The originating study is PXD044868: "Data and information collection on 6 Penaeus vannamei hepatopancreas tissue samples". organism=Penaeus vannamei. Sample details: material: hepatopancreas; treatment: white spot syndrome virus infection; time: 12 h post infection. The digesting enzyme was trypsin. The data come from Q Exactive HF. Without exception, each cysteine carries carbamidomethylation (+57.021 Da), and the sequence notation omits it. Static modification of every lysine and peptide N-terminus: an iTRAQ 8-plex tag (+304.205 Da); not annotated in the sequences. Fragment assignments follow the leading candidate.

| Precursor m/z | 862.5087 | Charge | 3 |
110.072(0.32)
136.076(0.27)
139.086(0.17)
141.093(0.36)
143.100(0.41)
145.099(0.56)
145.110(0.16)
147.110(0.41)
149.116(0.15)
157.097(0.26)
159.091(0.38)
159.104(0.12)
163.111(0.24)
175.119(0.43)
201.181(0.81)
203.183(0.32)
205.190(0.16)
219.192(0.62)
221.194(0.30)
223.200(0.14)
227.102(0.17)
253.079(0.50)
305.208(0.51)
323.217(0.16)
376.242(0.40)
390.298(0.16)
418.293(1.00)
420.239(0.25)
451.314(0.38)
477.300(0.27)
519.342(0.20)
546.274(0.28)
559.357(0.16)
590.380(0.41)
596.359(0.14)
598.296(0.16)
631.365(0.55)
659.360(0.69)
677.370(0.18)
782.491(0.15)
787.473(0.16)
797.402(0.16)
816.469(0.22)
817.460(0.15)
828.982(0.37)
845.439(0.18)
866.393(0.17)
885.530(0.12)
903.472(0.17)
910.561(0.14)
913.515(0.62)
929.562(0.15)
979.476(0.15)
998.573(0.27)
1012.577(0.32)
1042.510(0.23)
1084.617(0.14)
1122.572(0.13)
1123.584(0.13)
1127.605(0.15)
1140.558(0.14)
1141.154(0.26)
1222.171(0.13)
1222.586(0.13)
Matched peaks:
418.293: b1
913.515: y9
175.119: y1
590.380: b3
828.982: y13(2+)
1012.577: y10
998.573: y16(2+)
816.469: b5
519.342: b2
787.473: b9(2+)
390.298: a1
559.357: y5
1127.605: y11
929.562: b6
1084.617: y18(2+)
885.530: b11(2+)
Shortlist:
1. ITAPELPKDVPGAEAIISR | secure, 99%
Molecular formula: C102[13C]14H197N29[15N]2O34 | Calculated mass: 2584.5050 Da | Error: -0.3 ppm | Source protein: Putative spectrin beta chain, non-erythrocytic 2 isoform X1 (C7M84_022168, A0A423U7J3) | Location: 3285-3303 | Organism: Penaeus vannamei | Neutral mass: 2584.504 Da | Order not shown by the fragments: P4-E5, P7-K8, G12-E14, A15-S18